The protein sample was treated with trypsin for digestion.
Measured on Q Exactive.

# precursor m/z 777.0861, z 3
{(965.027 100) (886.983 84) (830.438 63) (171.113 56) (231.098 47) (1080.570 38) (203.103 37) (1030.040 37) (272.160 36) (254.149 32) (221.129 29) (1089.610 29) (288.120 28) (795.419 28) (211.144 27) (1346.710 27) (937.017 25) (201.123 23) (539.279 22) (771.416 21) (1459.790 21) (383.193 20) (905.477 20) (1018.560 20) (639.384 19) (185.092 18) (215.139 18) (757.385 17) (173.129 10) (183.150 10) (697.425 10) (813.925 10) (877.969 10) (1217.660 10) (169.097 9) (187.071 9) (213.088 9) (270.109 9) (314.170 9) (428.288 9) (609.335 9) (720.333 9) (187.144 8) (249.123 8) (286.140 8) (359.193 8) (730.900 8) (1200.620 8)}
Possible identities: {"GLTEGVLAEIEQALEHHELIK": 0.99}
Modified residues: none
Formula: C103H169N27O34
Matched intensity: 70%
Backbone bonds with an ion: 13 of 20
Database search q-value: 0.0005
Specificity: one end was not made by the enzyme
Residues the ladder does not order: G1-L2, G5-V6, A8-E9, E15-H16, H17-E18, L19-K21
Assigned peaks: 187.14 = y3++ | 639.38 = y5 | 905.48 = y7 | 1018.56 = y8 | 1089.61 = y9 | 1217.66 = y10 | 609.34 = y10++ | 1346.71 = y11 | 1459.79 = y12 | 830.44 = y14++ | 886.98 = y15++ | 965.03 = y17++ | 171.11 = b2 | 272.16 = b3 | 1200.62 = y10-NH3 | 877.97 = y15-H2O++ | 254.15 = b3-H2O | 383.19 = b4-H2O | 539.28 = b6-H2O | 771.42 = precursor-NH3+++ | 187.07 = int. EG | 203.10 = int. TE-CO | 213.09 = int. TE-H2O | 215.14 = int. LT | 231.10 = int. TE | 270.11 = int. TEG-H2O | 286.14 = int. EGV | 288.12 = int. TEG | 314.17 = int. LAE